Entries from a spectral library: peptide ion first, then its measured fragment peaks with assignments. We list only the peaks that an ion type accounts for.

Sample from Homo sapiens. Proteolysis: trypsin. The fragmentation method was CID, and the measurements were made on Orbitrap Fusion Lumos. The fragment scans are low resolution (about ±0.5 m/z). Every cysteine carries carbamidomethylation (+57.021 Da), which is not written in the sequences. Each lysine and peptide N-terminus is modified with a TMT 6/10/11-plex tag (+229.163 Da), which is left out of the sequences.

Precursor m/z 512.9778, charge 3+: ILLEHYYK
376.34:4412 [y1]
409.34:307 [b5-H2O++]
418.35:10000 [b5++]
420.33:1787 [y4++]
456.40:328 [b2]
499.89:3308 [b6++]
507.03:857 [precursor-H2O+++]
539.41:6880 [y2]
540.41:416 [y2 iso1]
569.55:820 [b3]
581.38:718 [b7++]
698.52:5435 [b4]
699.54:447 [b4 iso1]
702.45:5127 [y3]
703.45:381 [y3 iso1]
835.56:935 [b5]
Confidence: secure, 99%

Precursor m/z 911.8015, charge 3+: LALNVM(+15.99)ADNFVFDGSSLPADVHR
411.26:581 [y3]
520.03:718 [y10++]
641.53:706 [b4]
651.20:446 [y12++]
668.16:10000 [b10++]
694.40:5645 [y6]
695.43:2487 [y6 iso1]
717.46:632 [b11++]
740.57:1088 [b5]
741.57:480 [b5 iso1]
807.46:781 [y7]
831.29:588 [y15++]
887.61:1005 [b6]
894.57:1077 [y8]
895.69:553 [y8 iso1]
1038.59:1004 [y10]
1039.57:682 [y10 iso1]
1073.67:704 [b8]
1153.61:1075 [y11]
1154.67:632 [y11 iso1]
1187.71:587 [b9]
1202.79:497 [b21-H2O++]
1300.73:1771 [y12]
1301.63:1676 [y12 iso1]
1334.80:944 [b10]
1335.75:793 [b10 iso1]
1433.90:1097 [b11]
Confidence: secure, 99%